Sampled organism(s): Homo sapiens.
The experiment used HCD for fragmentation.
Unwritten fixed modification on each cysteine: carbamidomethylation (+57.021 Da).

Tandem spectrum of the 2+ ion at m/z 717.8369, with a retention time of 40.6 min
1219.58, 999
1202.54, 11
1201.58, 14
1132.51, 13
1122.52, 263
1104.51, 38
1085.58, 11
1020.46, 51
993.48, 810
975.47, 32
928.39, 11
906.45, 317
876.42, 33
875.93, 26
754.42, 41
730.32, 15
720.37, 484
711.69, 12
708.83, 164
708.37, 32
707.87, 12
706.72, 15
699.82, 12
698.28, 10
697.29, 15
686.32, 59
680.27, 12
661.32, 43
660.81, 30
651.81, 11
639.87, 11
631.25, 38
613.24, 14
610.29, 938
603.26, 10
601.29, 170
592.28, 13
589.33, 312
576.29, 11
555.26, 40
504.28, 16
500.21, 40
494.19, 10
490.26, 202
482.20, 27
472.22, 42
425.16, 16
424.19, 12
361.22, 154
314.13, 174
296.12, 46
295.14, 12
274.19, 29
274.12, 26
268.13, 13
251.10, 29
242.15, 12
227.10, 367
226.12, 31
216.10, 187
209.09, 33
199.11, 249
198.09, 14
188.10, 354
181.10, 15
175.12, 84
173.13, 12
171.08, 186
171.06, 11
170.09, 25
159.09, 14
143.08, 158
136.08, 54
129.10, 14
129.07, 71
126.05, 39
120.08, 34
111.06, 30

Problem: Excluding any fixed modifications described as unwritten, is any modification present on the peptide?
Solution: No reportable modification.

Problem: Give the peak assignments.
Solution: 159.09 Imm-W, 175.12 y1, 181.10 internal TP-H2O, 188.10 a2, 198.09 b2-H2O, 199.11 internal TP, 209.09 internal PE-H2O, 216.10 b2, 227.10 internal PE, 274.12 internal SW, 274.19 y2, 295.14 b3-H2O, 296.12 b3-NH3, 314.13 internal PES, 361.22 y3, 424.19 b4-H2O, 425.16 b4-NH3, 490.26 y4, 500.21 internal PESW, 589.33 y5, 601.29 y10-H2O^2+, 610.29 y10^2+, 631.25 internal PESWM, 651.81 y11-H2O^2+, 660.81 y11^2+, 697.29 b6-H2O, 708.83 p-H2O^2+, 720.37 y6, 730.32 internal PESWMV, 906.45 y7, 928.39 b8-NH3, 975.47 y8-H2O, 993.48 y8, 1104.51 y9-H2O, 1122.52 y9, 1202.54 y10-NH3, 1219.58 y10

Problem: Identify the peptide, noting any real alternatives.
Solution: NTPESWMVESVR (0.99)

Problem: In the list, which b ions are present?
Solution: b2.